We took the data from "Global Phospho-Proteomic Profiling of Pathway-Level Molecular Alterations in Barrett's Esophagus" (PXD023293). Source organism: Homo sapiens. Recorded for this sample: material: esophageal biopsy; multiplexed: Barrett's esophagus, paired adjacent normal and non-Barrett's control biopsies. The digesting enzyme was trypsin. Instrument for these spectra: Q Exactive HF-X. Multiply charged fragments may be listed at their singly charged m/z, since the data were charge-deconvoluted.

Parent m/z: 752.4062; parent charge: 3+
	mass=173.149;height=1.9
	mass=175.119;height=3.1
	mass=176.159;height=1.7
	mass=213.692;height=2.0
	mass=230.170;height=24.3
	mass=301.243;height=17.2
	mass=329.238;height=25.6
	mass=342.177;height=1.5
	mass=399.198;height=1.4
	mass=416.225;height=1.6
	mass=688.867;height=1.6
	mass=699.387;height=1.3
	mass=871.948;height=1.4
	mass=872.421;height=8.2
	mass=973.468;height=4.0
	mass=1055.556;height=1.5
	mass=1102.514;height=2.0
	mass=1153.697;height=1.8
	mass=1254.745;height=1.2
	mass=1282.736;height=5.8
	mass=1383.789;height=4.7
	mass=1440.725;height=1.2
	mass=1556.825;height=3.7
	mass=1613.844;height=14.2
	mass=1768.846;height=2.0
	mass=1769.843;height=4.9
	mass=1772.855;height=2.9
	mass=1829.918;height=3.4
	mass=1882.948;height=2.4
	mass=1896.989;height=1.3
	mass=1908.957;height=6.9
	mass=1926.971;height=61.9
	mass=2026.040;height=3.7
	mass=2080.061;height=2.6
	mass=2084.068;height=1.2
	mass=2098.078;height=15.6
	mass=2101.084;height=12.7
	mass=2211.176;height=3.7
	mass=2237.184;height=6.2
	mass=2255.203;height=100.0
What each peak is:
  175.119 y1
  230.170 cleaved tag
  301.243 a1
  329.238 b1
  342.177 y3-NH3
  399.198 y4-NH3
  416.225 y4
  699.387 b5
  871.948 y15(2+)
  872.421 y9
  973.468 y10
  1102.514 y11
  1153.697 b7
  1254.745 a8
  1282.736 b8
  1383.789 b9
  1556.825 y13
  1613.844 y14
  1829.918 y16
  1908.957 y17-H2O
  1926.971 y17
  2255.203 precursor
Top hit: [TMT6plex]-VPSEGPK[TMT6plex]ETPSSANGPSR (0.99)
Modified residues: a TMT 6/10/11-plex tag on the N-terminus and a TMT 6/10/11-plex tag on K7
Molecular formula: C90[13C]8H161N25[15N]2O33
Calculated mass: 2254.1959 Da
Error: +0.4 ppm
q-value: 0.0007
Protein's organism: Homo sapiens
Observed mass: 2254.197 Da
Stretches of unproven order: P6-K7, P10-N14, G15-S17